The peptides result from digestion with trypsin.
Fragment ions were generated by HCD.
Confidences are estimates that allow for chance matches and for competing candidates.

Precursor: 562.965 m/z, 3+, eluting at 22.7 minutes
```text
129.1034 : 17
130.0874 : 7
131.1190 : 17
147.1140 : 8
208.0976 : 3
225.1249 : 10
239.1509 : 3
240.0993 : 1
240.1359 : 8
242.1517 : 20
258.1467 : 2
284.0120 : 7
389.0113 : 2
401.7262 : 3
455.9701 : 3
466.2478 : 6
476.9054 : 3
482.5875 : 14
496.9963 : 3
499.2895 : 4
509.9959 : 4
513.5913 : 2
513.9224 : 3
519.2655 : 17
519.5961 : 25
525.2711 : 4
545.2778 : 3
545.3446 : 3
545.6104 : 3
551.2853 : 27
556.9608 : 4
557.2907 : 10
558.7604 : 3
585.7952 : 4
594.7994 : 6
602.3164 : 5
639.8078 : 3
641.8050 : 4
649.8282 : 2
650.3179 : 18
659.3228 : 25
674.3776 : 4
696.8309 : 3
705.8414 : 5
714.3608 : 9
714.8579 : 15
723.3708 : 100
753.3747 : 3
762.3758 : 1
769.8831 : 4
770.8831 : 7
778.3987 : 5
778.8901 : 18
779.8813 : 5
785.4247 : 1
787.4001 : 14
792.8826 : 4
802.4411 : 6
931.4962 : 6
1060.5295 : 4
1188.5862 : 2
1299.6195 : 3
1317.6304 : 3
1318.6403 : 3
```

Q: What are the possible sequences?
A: LQKEQEEQERLEK
ID confidence: almost certain, 99%

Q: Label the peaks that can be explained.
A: {"129.1034": "y_1-H2O", "130.0874": "y_1-NH3", "147.1140": "y_1", "225.1249": "b_2-NH3", "242.1517": "b_2", "258.1467": "y_2-H2O", "401.7262": "y_6++", "466.2478": "y_7++", "499.2895": "b_4", "525.2711": "y_12+++", "545.3446": "y_4", "556.9608": "p-H2O+++", "557.2907": "p-NH3+++", "585.7952": "y_9-H2O++", "594.7994": "y_9++", "649.8282": "b_10++", "650.3179": "y_10-H2O++", "659.3228": "y_10++", "674.3776": "y_5", "714.3608": "y_11-H2O++", "714.8579": "y_11-NH3++", "723.3708": "y_11++", "762.3758": "b_12-NH3++", "770.8831": "b_12++", "778.3987": "y_12-H2O++", "778.8901": "y_12-NH3++", "785.4247": "y_6-NH3", "787.4001": "y_12++", "802.4411": "y_6", "931.4962": "y_7", "1060.5295": "y_8", "1188.5862": "y_9", "1299.6195": "y_10-H2O", "1317.6304": "y_10", "1318.6403": "y_10 isotope"}